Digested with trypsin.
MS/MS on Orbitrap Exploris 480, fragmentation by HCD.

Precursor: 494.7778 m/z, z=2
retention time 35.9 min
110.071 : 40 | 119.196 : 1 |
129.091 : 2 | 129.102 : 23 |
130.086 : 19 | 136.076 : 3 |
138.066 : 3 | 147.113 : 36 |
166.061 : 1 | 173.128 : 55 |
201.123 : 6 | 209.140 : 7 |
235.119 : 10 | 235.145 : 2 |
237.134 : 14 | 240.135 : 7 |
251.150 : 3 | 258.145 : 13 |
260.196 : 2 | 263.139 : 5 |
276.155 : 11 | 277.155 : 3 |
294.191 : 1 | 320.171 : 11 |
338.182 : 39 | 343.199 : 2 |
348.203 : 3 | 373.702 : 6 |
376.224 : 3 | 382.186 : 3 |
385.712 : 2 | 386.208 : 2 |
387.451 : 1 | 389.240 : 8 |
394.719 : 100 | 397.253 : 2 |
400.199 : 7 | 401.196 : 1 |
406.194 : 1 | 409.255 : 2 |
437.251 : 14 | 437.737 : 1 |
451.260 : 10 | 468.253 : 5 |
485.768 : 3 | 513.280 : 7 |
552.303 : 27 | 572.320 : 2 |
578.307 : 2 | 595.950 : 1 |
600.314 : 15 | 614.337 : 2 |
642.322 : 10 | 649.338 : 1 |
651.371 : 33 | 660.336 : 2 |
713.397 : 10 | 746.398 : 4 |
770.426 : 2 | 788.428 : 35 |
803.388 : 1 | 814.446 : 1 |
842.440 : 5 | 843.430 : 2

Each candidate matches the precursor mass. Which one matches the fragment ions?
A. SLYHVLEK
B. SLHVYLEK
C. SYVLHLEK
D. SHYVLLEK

B
Compare the matched b and y ions: 10 for A, 14 for B, 7 for C and 7 for D.

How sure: 99%
Peak identities:
394.719  y6^2
173.128  a2
110.071  imm H
338.182  b3
147.113  y1
788.428  y6
651.371  y5
552.303  y4
129.102  y1-18
130.086  y1-17
600.314  b5
437.251  b4
237.134  int(HV)
258.145  y2-18
320.171  b3-18
276.155  y2
451.260  y7^2
713.397  b6
389.240  y3
513.280  int(LHVY)
209.140  int(HV-28)
400.199  int(HVY)
201.123  b2
842.440  b7
263.139  int(VY)
136.076  imm Y
485.768  prec-18^2
251.150  int(LH)
376.224  int(VYL)
277.155  int(YL)
409.255  a4
770.426  y6-18
385.712  y6-18^2
235.145  int(VY-28)
572.320  a5
386.208  y6-17^2
814.446  a7
406.194  int(YLE)